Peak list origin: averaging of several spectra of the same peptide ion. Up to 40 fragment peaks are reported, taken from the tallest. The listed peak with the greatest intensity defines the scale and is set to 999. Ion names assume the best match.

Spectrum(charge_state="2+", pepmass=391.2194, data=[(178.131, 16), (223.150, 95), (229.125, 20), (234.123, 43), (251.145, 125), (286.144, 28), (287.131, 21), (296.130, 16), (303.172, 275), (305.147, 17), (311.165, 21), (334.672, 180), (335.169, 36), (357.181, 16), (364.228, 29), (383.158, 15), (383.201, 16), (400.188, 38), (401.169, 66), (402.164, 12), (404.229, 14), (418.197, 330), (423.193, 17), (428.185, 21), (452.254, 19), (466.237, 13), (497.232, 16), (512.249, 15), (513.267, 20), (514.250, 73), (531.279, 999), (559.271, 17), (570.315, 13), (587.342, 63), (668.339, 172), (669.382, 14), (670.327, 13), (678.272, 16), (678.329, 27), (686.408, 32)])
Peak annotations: y3+ = 303.172 | y4+ = 418.197 | y5+ = 531.279 | y6+ = 668.339 | y6++ = 334.672 | b2+ = 251.145 | b3+ = 364.228 | y2-NH3+ = 229.125 | y3-NH3+ = 286.144 | y4-H2O+ = 400.188 | y4-NH3+ = 401.169 | y5-H2O+ = 513.267 | y5-NH3+ = 514.250 | a2+ = 223.150 | internal HIDG = 423.193 | y6++ isotope = 335.169
Possible sequences:
1. LHIDGAR (0.98)
Modifications: none
Molecular formula: C33H56N12O10
Calculated mass: 780.4242 Da
Cleavages seen: 4 of 6
Residues whose order the peaks leave open: G5-R7

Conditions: Taxonomy: Zea mays. Fragmented using CID.